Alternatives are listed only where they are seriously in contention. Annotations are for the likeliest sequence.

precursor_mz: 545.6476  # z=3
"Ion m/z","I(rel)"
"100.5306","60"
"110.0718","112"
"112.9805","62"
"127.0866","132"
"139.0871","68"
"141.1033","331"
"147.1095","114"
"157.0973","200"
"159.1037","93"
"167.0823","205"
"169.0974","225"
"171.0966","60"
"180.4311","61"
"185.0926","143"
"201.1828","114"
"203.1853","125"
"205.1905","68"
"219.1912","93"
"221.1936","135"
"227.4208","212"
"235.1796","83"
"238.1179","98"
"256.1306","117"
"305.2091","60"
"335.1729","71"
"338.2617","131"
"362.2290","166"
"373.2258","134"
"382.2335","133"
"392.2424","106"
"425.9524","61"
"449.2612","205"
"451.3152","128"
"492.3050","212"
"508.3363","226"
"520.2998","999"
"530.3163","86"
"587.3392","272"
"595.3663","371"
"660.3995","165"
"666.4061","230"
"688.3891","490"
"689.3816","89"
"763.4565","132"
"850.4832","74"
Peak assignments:
- y1 +K[iTRAQ8plex], 451.3152
- y2 +G, 508.3363
- y3 +S, 595.3663
- y4 +A, 666.4061
- y5 +P, 763.4565
- y5++, 382.2335
- y6 +S, 850.4832
- b1 +[iTRAQ8plex]-S, 392.2424
- b2 +G, 449.2612
- b3 +A, 520.2998
- b5 +PA, 688.3891
- y5-H2O++, 373.2258
- a3, 492.3050
- PS-CO internal, 157.0973
- PS-H2O internal, 167.0823
- AP internal, 169.0974
- PS internal, 185.0926
- intact tag, 305.2091
Sequence: [iTRAQ8plex]-SGAPAPSPASGK[iTRAQ8plex], 99%
Modified residues: an iTRAQ 8-plex tag on the N-terminus and an iTRAQ 8-plex tag on K12
Formula: C57[13C]14H119N19[15N]2O22
Monoisotopic mass: 1633.9249 Da
Mass error: -2.4 ppm
Matched intensity: 57%
Bond coverage: 10 of 11
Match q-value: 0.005
From protein: Leukocyte receptor cluster member 4 (MBOAT7, A0A452FD06)
Location: 457-468
Measured neutral mass: 1633.921 Da
Stretches of unproven order: P4-A5

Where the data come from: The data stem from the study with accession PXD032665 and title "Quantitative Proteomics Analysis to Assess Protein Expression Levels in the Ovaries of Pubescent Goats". Origin (species): Capra hircus. Sample conditions: strain: Anhui white goat; material: ovary; itraq mix: prepubertal and pubertal ovaries. Digestion: trypsin. The instrument was Q Exactive HF.